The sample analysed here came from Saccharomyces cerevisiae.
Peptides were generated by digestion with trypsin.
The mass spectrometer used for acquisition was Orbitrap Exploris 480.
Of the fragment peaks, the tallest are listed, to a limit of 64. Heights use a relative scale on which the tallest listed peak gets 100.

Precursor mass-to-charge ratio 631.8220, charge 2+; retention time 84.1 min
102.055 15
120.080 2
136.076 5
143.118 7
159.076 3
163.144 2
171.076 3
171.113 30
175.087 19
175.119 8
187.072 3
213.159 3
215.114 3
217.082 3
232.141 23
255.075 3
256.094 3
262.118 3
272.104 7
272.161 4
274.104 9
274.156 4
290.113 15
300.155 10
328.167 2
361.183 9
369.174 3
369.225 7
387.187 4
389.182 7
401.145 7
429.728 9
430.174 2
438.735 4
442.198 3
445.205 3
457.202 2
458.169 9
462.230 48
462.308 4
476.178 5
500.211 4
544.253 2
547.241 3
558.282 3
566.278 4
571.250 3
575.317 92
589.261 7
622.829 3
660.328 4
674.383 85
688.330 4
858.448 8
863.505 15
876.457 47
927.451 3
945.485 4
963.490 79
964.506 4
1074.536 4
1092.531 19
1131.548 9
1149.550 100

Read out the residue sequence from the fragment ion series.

Precursor m/z 631.8220, charge 2+, neutral mass 1261.629 Da.

For the y series, read from the C-terminus and start from water plus a proton (19.018):
y1 175.119: +156.101 = R
y2 232.141: +57.022 = G
y3 361.183: +129.042 = E
y4 462.230: +101.047 = T
y5 575.317: +113.087 = L/I
y6 674.383: +99.066 = V
y ion 876.457: +202.074 = a gap (could be A + M, or D + S, in either order)
y ion 963.490: +87.033 = S
y ion 1092.531: +129.041 = E
y ion 1149.550: +57.019 = G
From the last y ion to the whole peptide (MH+): 113.09 = L/I

b ladder from the N-terminus, baseline proton = 1.007:
b2 171.113: +170.106 = a gap (could be A + V, or G + L/I, in either order)
b3 300.155: +129.042 = E
b4 387.187: +87.032 = S
b ion 589.261: +202.074 = a gap (could be A + M, or D + S, in either order)
b ion 688.330: +99.069 = V

The steps fix LGES(202.074 Da)VLTEGR, where a mass stands for residues that they leave open. Each L may be isoleucine.

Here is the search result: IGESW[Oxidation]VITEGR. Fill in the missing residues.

202.074: W[Oxidation], 202.074 by calculation
Total: 1261.630 Da calculated, 1261.629 Da from the precursor.

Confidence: 90%
Fragment ions: {"102.055": "immonium E", "143.118": "a2", "159.076": "internal GE-28", "171.113": "b2", "175.119": "y1", "187.072": "internal GE", "213.159": "internal VI", "215.114": "y2-17", "217.082": "internal ES", "232.141": "y2", "256.094": "internal GES-18", "262.118": "internal SW[Oxidation]-28", "272.104": "internal SW[Oxidation]-18", "272.161": "a3", "274.104": "internal GES", "290.113": "internal SW[Oxidation]", "300.155": "b3", "361.183": "y3", "369.174": "b4-18", "387.187": "b4", "389.182": "internal SW[Oxidation]V", "429.728": "y7-18(2+)", "438.735": "y7(2+)", "445.205": "y4-17", "462.230": "y4", "476.178": "internal GESW[Oxidation]", "566.278": "y10-18(2+)", "571.250": "b5-18", "575.317": "y5", "589.261": "b5", "674.383": "y6", "688.330": "b6", "858.448": "y7-18", "876.457": "y7", "945.485": "y8-18", "963.490": "y8", "1092.531": "y9", "1131.548": "y10-18", "1149.550": "y10"}